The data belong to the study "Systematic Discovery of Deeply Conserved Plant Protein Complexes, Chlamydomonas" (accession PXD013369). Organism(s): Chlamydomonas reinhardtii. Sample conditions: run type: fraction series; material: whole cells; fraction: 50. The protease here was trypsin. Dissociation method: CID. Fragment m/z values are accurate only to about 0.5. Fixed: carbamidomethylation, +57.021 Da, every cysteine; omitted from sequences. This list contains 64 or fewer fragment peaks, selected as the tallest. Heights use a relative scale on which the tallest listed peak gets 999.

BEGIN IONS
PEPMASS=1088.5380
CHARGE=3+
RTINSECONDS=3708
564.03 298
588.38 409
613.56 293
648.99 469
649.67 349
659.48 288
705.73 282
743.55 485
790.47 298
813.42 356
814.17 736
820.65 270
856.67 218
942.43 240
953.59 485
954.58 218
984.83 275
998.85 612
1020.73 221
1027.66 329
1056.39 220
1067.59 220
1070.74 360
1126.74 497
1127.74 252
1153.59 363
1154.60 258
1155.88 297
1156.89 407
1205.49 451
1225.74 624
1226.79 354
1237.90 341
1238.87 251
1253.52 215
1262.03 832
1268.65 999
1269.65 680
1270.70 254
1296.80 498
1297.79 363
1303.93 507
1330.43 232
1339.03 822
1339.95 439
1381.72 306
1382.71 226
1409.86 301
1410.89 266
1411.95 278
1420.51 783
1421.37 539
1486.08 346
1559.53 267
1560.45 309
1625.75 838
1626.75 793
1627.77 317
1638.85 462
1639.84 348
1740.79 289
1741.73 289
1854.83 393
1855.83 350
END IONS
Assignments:
588.38	y4
659.48	y5
790.47	y6
953.59	y7
1153.59	y9
1268.65	y10
1381.72	y11
1625.75	y13
813.42	y13^2
1740.79	y14
1854.83	y15
984.83	y16^2
1027.66	b9
1126.74	b10
564.03	b10^2
1225.74	b11
613.56	b11^2
1296.80	b12
648.99	b12^2
1409.86	b13
705.73	b13^2
1638.85	b15
942.43	b17^2
998.85	b18^2
1056.39	b19^2
1237.90	b22^2
1339.03	b24^2
1420.51	b25^2
1486.08	b26^2
1559.53	b27^2
954.58	y7 M+1
1127.74	b10 M+1
1154.60	y9 M+1
1226.79	b11 M+1
1269.65	y10 M+1
1382.71	y11 M+1
1410.89	b13 M+1
1626.75	y13 M+1
1639.84	b15 M+1
1741.73	y14 M+1
1855.83	y15 M+1
Peptide matches:
1) ATMLRPDIEVVAINDPFIDAEYMAYMFK (probable, 90%)
Formula: C149H227N33O43S3
Monoisotopic mass: 3262.5753 Da
Mass error: +5.2 ppm
Explained intensity: 67%
Cleavages seen: 17 of 27
Measured neutral mass: 3262.592 Da
Order not fixed by the main ion series: A1-E9, P16-F17, A20-E21